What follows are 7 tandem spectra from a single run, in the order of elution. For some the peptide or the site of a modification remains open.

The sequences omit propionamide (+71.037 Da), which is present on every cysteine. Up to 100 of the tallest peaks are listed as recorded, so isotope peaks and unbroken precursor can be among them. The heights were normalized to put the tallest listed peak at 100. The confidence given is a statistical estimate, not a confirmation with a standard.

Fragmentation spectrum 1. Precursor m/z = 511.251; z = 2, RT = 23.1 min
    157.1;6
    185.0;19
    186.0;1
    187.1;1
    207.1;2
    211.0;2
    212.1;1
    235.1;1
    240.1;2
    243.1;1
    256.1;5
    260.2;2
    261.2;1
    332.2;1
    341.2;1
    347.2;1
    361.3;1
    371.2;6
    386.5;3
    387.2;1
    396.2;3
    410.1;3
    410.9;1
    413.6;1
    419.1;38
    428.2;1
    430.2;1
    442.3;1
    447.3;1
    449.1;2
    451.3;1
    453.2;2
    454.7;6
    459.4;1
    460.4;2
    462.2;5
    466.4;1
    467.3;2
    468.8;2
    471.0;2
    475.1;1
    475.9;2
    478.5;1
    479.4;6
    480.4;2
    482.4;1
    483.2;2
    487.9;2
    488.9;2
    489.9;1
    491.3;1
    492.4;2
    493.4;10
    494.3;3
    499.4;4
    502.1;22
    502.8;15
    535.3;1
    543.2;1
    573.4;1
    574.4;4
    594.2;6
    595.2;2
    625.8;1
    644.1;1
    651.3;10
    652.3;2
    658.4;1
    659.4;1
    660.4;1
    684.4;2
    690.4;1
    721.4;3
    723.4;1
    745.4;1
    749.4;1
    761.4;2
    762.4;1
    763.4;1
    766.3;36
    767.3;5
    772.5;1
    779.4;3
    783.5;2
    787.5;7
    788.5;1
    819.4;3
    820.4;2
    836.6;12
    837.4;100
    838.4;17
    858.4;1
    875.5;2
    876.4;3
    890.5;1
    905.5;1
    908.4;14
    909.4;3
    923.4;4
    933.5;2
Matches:
1) IAAN[Deamidated]GDFANK	very strong, 99%
Modified residues: deamidation on N4
Bond coverage: 6 of 9
Measured neutral mass: 1020.487 Da
Assigned peaks: 157.1 [a2]; 185.0 [b2]; 256.1 [b3]; 371.2 [b4]; 419.1 [y8 2+]; 454.7 [y9 2+]; 462.2 [y4-NH3]; 502.1 [p-H2O 2+]; 594.2 [y5]; 595.2 [y5 13C]; 651.3 [y6]; 652.3 [y6 13C]; 761.4 [b8]; 762.4 [b8 13C]; 766.3 [y7]; 767.3 [y7 13C]; 819.4 [y8-H2O]; 837.4 [y8]; 838.4 [y8 13C]; 908.4 [y9]; 909.4 [y9 13C]

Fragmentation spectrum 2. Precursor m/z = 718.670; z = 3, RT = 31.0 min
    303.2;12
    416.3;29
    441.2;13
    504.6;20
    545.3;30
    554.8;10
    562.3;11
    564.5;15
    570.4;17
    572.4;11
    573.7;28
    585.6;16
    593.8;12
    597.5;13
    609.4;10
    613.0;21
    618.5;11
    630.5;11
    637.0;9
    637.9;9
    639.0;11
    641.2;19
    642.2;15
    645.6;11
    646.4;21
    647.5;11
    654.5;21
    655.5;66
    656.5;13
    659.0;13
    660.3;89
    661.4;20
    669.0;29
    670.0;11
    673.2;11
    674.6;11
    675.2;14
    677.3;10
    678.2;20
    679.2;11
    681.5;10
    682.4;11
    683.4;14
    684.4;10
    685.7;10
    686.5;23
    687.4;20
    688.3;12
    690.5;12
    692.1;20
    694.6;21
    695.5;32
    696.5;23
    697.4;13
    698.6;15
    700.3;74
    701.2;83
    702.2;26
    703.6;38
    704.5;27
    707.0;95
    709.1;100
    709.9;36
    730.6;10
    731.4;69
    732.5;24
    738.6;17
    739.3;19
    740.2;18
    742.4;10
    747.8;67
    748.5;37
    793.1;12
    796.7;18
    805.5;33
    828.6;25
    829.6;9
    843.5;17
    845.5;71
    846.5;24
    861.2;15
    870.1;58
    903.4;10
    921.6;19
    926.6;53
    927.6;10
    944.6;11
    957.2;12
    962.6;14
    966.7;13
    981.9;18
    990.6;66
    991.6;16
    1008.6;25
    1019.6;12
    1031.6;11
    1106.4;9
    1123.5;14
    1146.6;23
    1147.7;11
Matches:
1) KGAIAEGN[Deamidated]TTSDYNADEIQR	very strong, 98%
Modified residues: deamidation on N8
Bond coverage: 12 of 19
Measured neutral mass: 2152.988 Da
Assigned peaks: 303.2 [y2]; 416.3 [y3]; 545.3 [y4]; 570.4 [b6]; 655.5 [b13 2+]; 660.3 [y5]; 661.4 [y5 13C]; 707.0 [y12 2+]; 731.4 [y6]; 732.5 [y6 13C]; 742.4 [b8]; 747.8 [b15 2+]; 793.1 [y14 2+]; 805.5 [b16 2+]; 843.5 [b9]; 845.5 [y7]; 846.5 [y7 13C]; 870.1 [b17 2+]; 926.6 [b18 2+]; 990.6 [b19 2+]; 1008.6 [y8]; 1031.6 [b11]; 1123.5 [y9]; 1146.6 [b12]; 1147.7 [b12 13C]

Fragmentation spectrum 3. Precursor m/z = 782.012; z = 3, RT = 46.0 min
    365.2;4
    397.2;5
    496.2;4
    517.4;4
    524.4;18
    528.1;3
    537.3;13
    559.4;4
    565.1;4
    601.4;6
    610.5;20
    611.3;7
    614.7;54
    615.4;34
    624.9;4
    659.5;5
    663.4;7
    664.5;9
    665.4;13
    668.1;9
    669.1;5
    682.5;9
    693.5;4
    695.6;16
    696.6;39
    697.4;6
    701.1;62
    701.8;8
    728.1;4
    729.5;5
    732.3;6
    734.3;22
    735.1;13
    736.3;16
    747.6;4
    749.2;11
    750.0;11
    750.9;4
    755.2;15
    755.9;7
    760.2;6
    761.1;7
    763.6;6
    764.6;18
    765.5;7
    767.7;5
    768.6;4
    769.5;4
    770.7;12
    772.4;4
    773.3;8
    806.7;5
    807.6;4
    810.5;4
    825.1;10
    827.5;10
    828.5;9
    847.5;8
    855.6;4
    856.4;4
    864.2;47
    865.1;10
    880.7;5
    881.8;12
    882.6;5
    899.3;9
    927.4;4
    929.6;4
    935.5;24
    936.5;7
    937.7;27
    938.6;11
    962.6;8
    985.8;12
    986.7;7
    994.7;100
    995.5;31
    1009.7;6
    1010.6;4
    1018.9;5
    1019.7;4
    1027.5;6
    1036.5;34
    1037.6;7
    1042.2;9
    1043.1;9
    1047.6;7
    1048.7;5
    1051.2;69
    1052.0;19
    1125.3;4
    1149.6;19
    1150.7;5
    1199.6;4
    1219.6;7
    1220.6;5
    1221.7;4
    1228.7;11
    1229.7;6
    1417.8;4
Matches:
1) SGVLNM[Oxidation]NDYDGN[Deamidated]GYYFNAGKK	strong, 85%
2) something else	very weak, 15%
Modified residues: oxidation on M6 and deamidation on N12
Bond coverage: 13 of 20
Measured neutral mass: 2343.014 Da
Assigned peaks: 517.4 [y5]; 524.4 [y9 2+]; 610.5 [y11 2+]; 664.5 [y6]; 668.1 [y12 2+]; 701.1 [y18 3+]; 732.3 [b7]; 734.3 [y19 3+]; 749.2 [y13 2+]; 827.5 [y7]; 847.5 [b8]; 864.2 [y15 2+]; 937.7 [y16 2+]; 994.7 [y17 2+]; 1047.6 [y9]; 1048.7 [y9 13C]; 1051.2 [y18 2+]; 1125.3 [b10]; 1219.6 [y11]; 1220.6 [y11 13C]

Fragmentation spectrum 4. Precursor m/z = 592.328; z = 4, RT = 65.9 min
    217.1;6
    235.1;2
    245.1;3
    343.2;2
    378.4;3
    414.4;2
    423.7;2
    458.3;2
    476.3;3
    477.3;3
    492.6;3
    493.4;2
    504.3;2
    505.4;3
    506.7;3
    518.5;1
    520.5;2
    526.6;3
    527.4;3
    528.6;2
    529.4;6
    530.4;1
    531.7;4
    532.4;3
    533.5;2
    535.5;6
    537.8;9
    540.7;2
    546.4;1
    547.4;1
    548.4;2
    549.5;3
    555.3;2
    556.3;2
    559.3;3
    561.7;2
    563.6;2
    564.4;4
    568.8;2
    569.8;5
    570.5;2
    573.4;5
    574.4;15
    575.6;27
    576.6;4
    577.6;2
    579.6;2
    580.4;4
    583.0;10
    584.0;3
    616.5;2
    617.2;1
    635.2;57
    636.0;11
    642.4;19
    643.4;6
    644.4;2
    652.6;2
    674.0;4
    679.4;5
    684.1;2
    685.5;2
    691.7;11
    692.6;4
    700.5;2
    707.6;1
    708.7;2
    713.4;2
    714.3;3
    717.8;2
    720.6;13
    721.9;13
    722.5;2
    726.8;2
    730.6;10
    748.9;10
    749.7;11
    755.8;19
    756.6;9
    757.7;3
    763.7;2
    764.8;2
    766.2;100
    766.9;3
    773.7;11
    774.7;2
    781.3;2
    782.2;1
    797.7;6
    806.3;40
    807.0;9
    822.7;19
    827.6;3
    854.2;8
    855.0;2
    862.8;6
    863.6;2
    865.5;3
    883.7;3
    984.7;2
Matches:
1) DKVDAILNDLPDSIEKPIIEK via the M+1 peak	very strong, 99%
Modified residues: none
Bond coverage: 7 of 20
Measured neutral mass: 2365.283 Da (M+1 peak)
Assigned peaks: 529.4 [b5]; 530.4 [b5 13C]; 537.8 [y14 3+]; 549.5 [b10 2+]; 575.6 [y15 3+]; 635.2 [y11 2+]; 642.4 [b6]; 643.4 [b6 13C]; 691.7 [y12 2+]; 748.9 [y13 2+]; 755.8 [b14 2+]; 806.3 [y14 2+]; 862.8 [y15 2+]; 984.7 [b9]

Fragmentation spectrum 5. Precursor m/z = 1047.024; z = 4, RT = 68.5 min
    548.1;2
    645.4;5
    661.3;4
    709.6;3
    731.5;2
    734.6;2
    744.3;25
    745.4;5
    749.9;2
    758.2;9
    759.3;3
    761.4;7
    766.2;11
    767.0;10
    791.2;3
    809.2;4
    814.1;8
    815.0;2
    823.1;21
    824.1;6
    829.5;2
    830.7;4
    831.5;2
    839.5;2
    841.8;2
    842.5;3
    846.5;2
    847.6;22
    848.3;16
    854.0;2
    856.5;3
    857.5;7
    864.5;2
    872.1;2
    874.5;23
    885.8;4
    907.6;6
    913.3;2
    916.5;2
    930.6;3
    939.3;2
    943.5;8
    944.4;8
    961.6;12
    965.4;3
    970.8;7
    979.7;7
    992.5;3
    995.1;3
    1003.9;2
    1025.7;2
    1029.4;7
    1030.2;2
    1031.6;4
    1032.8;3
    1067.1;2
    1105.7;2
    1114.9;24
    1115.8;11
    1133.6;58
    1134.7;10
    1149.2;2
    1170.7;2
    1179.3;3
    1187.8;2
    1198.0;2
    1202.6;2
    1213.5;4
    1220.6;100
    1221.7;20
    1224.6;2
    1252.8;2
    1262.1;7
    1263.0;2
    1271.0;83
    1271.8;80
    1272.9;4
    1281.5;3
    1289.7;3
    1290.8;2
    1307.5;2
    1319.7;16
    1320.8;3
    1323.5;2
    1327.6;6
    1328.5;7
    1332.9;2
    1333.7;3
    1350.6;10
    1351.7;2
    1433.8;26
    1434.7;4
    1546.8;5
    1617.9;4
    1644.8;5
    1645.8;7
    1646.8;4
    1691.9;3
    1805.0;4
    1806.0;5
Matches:
1) AM[Oxidation]FNDLRQPIEEALPSQPVEVTGLSGVPEAGDHFYVVR via the M+1 peak	moderate, 80%
2) AM[Oxidation]FNDLRQPIEEALPSQ[Deamidated]PVEVTGLSGVPEAGDHFYVVR	very weak, 5%
3) something else	very weak, 15%
A deamidated peptide is hard to tell from a heavier isotope of the unmodified one.
Measured neutral mass: 4184.067 Da (M+1 peak)
Assigned peaks under the best match: 766.2 [b13 2+]; 814.1 [b14-H2O 2+]; 823.1 [b14 2+]; 847.6 [y24 3+]; 864.5 [b7]; 1114.9 [y21 2+]; 1202.6 [b10]; 1271.0 [y24 2+]; 1289.7 [y11]; 1290.8 [y11 13C]; 1644.8 [b14]; 1645.8 [y15]; 1646.8 [y15 13C]

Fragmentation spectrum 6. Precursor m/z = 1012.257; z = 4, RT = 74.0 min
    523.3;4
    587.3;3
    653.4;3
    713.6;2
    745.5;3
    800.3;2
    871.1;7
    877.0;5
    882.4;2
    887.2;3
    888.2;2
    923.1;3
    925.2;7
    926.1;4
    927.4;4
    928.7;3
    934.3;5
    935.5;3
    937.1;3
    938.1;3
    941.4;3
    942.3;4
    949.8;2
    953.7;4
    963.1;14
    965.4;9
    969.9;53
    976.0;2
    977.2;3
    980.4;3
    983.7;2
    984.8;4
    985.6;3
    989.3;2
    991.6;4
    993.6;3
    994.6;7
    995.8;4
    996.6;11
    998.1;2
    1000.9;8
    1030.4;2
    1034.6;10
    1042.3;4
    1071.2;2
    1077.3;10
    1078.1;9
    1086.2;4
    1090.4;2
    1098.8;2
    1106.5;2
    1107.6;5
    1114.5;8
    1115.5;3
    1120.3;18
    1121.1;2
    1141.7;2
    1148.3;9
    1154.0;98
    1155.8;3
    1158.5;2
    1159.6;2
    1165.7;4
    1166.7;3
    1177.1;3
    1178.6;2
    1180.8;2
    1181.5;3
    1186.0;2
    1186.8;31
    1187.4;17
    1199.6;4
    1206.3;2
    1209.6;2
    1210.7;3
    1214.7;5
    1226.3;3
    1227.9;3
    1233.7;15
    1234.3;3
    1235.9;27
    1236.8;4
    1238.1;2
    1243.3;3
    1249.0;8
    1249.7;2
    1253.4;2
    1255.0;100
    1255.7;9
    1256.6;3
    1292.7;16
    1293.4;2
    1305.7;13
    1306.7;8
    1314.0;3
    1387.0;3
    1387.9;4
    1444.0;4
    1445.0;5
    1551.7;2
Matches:
1) GLIGM[Oxidation]VTQETILFNDSVKDNISYGKPGAGYDEIVDAAK via the M+1 peak	moderate, 65%
2) GLIGM[Oxidation]VTQETILFNDSVKDN[Deamidated]ISYGKPGAGYDEIVDAAK	very weak, 15%
3) something else	very weak, 20%
A deamidated peptide is hard to tell from a heavier isotope of the unmodified one.
Measured neutral mass: 4044.999 Da (M+1 peak)
Assigned peaks under the best match: 587.3 [b6]; 745.5 [y7]; 963.1 [y27 3+]; 1000.9 [y28 3+]; 1034.6 [y29 3+]; 1077.3 [y30 3+]; 1120.3 [y31 3+]; 1154.0 [y32 3+]; 1155.8 [y22 2+]; 1186.8 [y33 3+]; 1235.9 [y34 3+]; 1255.0 [y35 3+]; 1255.7 [b12-NH3]; 1292.7 [y36 3+]; 1305.7 [y13]; 1444.0 [y27 2+]

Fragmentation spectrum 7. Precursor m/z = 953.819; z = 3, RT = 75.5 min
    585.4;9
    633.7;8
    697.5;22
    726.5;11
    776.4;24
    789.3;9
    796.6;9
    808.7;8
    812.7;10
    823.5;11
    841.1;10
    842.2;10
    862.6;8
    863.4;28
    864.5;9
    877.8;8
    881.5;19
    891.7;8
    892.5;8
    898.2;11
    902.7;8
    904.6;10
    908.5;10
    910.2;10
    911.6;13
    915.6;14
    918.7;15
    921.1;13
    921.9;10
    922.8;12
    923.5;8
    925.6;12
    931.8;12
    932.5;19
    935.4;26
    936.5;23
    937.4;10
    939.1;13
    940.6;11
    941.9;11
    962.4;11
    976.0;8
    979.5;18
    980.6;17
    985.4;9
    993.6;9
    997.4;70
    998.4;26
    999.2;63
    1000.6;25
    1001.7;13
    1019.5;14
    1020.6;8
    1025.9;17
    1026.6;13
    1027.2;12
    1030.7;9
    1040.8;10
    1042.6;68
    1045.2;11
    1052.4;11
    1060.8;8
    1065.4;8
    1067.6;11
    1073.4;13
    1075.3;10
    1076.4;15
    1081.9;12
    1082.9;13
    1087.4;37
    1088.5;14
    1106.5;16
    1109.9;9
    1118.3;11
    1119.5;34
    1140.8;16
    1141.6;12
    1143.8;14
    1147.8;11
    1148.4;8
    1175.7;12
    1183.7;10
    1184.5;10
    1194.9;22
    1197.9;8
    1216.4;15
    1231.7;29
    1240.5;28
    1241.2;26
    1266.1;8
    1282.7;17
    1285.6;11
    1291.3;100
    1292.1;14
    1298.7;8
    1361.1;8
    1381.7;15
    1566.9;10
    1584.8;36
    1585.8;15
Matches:
1) VNTSYEFGVPQSILFASGVSPVTVTPY	strong, 90%
Modified residues: none
Bond coverage: 8 of 26
Measured neutral mass: 2858.435 Da
Specificity: one end was not made by the enzyme
Assigned peaks: 776.4 [y7]; 863.4 [y8]; 864.5 [y8 13C]; 877.8 [b16 2+]; 921.1 [b17 2+]; 962.4 [y9]; 997.4 [b9]; 998.4 [b9 13C]; 999.2 [b19 2+]; 1019.5 [y10]; 1020.6 [y10 13C]; 1042.6 [b20 2+]; 1106.5 [y11]; 1140.8 [b22 2+]; 1291.3 [b25 2+]

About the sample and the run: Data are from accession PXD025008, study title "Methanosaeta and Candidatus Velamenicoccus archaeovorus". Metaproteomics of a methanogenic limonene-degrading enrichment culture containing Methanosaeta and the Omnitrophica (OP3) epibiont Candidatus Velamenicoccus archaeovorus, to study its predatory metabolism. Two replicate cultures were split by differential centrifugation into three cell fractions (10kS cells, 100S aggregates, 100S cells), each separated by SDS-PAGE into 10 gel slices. Sample details: run type: fraction series; organism: Methanosaeta and Candidatus Velamenicoccus archaeovorus (enrichment culture); material: cells; medium: methanogenic medium with limonene as carbon source; extract: 10 000 S pellet (10kS cells); fraction: gel slice 02. Digestion: trypsin. Instrument: LTQ Orbitrap Velos (fragmentation by CID). MS2 resolution: low (0.5 m/z tolerance).